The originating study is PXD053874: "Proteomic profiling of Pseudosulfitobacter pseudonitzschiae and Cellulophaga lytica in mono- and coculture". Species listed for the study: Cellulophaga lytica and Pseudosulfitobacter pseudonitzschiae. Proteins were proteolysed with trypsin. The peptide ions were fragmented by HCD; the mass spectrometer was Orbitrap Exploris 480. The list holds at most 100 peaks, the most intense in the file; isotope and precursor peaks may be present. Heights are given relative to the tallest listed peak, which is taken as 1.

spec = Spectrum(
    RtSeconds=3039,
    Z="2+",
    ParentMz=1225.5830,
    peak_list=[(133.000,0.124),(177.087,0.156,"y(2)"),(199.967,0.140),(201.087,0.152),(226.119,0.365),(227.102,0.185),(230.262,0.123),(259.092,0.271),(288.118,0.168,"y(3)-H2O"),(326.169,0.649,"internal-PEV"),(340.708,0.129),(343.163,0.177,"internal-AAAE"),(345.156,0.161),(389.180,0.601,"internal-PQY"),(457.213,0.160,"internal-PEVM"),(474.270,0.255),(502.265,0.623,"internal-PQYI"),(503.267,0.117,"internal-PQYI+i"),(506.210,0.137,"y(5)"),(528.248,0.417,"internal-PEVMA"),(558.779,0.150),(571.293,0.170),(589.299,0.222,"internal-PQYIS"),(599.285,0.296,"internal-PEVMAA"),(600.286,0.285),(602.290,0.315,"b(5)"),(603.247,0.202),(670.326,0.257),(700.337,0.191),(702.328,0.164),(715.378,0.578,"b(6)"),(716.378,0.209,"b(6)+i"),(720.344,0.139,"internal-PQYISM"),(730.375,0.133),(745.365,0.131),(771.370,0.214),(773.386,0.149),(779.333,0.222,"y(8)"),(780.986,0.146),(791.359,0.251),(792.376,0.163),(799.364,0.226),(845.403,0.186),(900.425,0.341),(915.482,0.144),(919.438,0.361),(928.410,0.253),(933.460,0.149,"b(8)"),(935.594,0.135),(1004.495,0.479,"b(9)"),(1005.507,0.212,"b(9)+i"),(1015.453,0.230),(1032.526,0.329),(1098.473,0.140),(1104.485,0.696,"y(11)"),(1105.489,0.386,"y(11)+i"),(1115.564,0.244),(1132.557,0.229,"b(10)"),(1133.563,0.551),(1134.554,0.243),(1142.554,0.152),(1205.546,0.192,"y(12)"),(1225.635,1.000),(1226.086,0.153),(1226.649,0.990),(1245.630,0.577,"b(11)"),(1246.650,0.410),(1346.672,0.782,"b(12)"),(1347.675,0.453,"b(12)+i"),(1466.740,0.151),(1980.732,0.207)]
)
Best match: NVPQYISMAQLTPEVMAAAEESA, 0.90
Chemical formula: C105H168N26O37S2
Mass error: +0.4 ppm
Bond coverage: 10 of 22
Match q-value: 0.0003
Protein match: Elongation factor Ts (tsf, F0RC27)
Position in protein: 227-249
Neutral mass: 2449.151 Da
Termini: one end was not made by the enzyme